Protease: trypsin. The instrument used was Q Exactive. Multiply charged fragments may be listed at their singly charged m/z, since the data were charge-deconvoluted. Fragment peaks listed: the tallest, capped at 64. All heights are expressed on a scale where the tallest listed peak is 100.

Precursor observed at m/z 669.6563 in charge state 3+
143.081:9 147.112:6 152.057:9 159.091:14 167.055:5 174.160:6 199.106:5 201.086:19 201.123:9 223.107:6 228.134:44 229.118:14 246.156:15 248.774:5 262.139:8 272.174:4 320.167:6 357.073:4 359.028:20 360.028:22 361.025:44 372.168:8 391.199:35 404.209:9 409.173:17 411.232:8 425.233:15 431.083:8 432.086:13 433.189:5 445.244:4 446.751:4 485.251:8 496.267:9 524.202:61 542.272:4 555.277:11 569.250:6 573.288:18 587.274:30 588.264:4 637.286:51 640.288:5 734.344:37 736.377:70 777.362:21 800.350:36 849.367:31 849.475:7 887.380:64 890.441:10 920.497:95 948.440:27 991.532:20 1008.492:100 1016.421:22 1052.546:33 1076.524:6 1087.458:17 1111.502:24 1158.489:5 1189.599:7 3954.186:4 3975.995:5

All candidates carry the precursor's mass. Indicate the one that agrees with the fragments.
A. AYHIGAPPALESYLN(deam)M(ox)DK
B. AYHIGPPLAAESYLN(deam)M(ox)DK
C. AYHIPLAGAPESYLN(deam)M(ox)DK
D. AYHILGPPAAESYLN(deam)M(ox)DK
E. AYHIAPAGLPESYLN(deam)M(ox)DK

Answer: B
Count of matched b and y ions: 14 for A, 19 for B, 12 for C, 17 for D and 13 for E.

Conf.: 0.99
Fragment matches:
143.081  int(AA)
147.112  y1
201.086  int(AE)
201.123  int(LN(deam)-CO)
229.118  int(LN(deam))
262.139  y2
320.167  b6^2+
372.168  b3
409.173  y3
425.233  b8^2+
485.251  b4
496.267  b10^2+
524.202  y4
542.272  b5
573.288  y5-CH4SO
637.286  y5
736.377  b7
800.350  y6
887.380  y7
920.497  b9
991.532  b10
1016.421  y8
1087.458  y9
1158.489  y10
1189.599  b12-H2O